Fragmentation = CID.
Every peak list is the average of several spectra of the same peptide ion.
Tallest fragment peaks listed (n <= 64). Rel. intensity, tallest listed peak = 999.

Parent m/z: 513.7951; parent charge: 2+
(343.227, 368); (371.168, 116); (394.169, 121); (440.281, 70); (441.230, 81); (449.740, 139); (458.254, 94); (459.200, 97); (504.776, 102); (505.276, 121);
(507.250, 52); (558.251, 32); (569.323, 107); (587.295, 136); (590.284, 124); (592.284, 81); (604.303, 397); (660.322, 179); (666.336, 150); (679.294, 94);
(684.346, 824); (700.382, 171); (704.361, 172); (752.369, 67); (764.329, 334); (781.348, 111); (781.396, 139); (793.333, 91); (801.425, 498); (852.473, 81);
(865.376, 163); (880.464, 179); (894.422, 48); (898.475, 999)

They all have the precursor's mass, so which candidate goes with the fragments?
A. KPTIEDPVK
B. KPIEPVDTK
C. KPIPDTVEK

A: KPTIEDPVK.

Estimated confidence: 99%
What each peak is: 343.23 y3; 440.28 b4; 441.23 y4-NH3; 449.74 y8++; 458.25 y4; 459.20 internal TIED; 504.78 parent-H2O++; 505.28 parent-NH3++; 569.32 b5; 587.30 y5; 666.34 b6-H2O; 684.35 b6; 700.38 y6; 781.40 b7; 801.43 y7; 852.47 a8; 880.46 b8; 898.48 y8